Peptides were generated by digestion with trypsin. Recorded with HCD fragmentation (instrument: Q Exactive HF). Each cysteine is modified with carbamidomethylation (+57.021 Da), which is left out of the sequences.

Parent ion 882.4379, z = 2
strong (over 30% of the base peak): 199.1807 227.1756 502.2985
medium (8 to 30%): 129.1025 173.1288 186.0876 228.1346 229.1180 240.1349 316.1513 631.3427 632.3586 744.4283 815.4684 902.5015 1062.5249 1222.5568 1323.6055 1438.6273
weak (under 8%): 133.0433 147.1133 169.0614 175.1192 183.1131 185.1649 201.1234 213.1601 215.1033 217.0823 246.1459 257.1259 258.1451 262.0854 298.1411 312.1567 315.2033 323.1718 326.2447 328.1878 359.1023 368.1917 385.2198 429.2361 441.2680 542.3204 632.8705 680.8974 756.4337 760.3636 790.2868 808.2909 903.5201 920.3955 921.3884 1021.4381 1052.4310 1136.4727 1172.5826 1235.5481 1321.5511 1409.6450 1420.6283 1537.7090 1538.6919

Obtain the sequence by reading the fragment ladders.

The precursor sits at m/z 882.4379 with charge 2+, so the neutral mass is 1762.861 Da.

y ladder, read from the C-terminal end, beginning with water plus a proton (19.018):
y2 246.1459: +227.1281 = a gap that fits A + R, or L/I + N, or Q + V (order open)
y? 502.2985: +256.1526 = a gap that fits K + Q (order open)
y? 631.3427: +129.0442 = E
y? 744.4283: +113.0856 = L/I
y? 815.4684: +71.0401 = A
y? 902.5015: +87.0331 = S
y? 1062.5249: +160.0234 = C(+57.02)
y? 1222.5568: +160.0319 = C(+57.02)
y? 1323.6055: +101.0487 = T
y? 1438.6273: +115.0218 = D
y? 1537.7090: +99.0817 = V
Last y -> MH+ (whole peptide): 226.16 = maybe L/I + L/I

In the b series, reading runs from the N-terminus and begins at a proton (1.007):
b2 227.1756: +226.1683 = maybe L/I + L/I
b3 326.2447: +99.0691 = V
b4 441.2680: +115.0233 = D
b5 542.3204: +101.0524 = T

So far the sequence reads {226.1683}VDTCCSALE{256.1526}{227.1281}, with masses in place of the unread parts. Leu and Ile weigh the same, so both are written L.

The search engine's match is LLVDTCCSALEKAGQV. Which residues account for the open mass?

LL accounts for the 226.1683 gap (calc. 226.168).
KAG accounts for the 256.1526 gap (calc. 256.154).
QV accounts for the 227.1281 gap (calc. 227.127).
Whole peptide: calculated 1762.859 Da, measured 1762.861.

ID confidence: high
Fragment ions:
246.1459: y2
502.2985: y5
631.3427: y6
744.4283: y7
815.4684: y8
902.5015: y9
1062.5249: y10
1222.5568: y11
1323.6055: y12
1438.6273: y13
1537.7090: y14
227.1756: b2
326.2447: b3
441.2680: b4
542.3204: b5
228.1346: y2-H2O
229.1180: y2-NH3
1420.6283: y13-H2O
199.1807: a2
185.1649: int. LV-CO
186.0876: int. GQ
213.1601: int. LV
215.1033: int. VD
217.0823: int. DT
240.1349: int. EK-H2O
257.1259: int. AGQ
258.1451: int. EK
262.0854: int. TC
298.1411: int. VDT-H2O
316.1513: int. VDT
328.1878: int. LVD
385.2198: int. KAGQ
429.2361: int. LVDT
133.0433: imm. C(cam)